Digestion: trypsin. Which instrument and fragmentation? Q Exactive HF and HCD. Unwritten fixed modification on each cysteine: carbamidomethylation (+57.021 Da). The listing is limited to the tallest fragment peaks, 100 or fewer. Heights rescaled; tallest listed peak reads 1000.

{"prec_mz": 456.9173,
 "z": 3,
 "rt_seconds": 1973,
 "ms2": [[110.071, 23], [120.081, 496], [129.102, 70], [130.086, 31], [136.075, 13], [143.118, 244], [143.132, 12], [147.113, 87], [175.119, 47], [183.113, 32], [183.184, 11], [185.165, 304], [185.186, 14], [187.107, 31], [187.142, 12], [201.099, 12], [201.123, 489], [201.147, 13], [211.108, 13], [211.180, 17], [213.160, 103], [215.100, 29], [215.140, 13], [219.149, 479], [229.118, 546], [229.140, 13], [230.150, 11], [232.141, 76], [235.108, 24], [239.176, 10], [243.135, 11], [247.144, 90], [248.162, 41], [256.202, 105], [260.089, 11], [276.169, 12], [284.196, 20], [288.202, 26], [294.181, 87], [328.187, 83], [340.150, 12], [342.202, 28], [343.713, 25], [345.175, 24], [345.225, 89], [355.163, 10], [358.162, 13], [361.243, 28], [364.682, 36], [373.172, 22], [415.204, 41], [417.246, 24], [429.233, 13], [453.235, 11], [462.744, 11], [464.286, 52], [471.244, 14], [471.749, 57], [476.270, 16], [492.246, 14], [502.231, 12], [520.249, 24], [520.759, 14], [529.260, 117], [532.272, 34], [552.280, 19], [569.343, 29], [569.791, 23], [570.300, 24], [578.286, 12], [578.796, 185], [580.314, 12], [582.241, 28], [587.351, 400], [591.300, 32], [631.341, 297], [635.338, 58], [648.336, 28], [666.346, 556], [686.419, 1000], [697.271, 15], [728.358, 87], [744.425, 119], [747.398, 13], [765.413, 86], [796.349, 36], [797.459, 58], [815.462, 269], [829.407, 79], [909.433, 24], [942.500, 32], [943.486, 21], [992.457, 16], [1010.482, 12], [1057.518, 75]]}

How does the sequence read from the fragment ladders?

With a charge of 3+, the precursor at m/z 456.9173 amounts to 1367.730 Da as a neutral molecule.

The y-ion series, read from the C-terminus, with a start of 19.018 (water plus a proton):
y1 147.113: +128.095 = K
y2 248.162: +101.049 = T
y3 361.243: +113.081 = L/I
y4 476.270: +115.027 = D
y5 591.300: +115.030 = D
y6 728.358: +137.058 = H
y7 829.407: +101.049 = T
y8 942.500: +113.093 = L/I
y9 1057.518: +115.018 = D
Mass difference, last y ion to MH+: 311.22 = a gap, left open

So far the sequence reads [gap 311.22]DLTHDDLTK, with masses in place of the unread parts. L is written for L/I.

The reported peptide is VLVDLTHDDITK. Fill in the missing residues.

VLV accounts for the 311.22 gap (calc. 311.221).
Its calculated mass is 1367.730 Da, and the precursor gives 1367.730.

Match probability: 99%
Assignments: 110.071: H immonium; 129.102: y1-H2O; 130.086: y1-NH3; 147.113: y1; 185.165: a2; 213.160: b2; 230.150: y2-H2O; 248.162: y2; 361.243: y3; 364.682: y6(2+); 415.204: y7(2+); 462.744: y8-H2O(2+); 471.749: y8(2+); 476.270: y4; 520.249: y9-H2O(2+); 529.260: y9(2+); 569.791: y10-H2O(2+); 578.796: y10(2+); 591.300: y5; 635.338: y11(2+); 728.358: y6; 829.407: y7; 942.500: y8; 1057.518: y9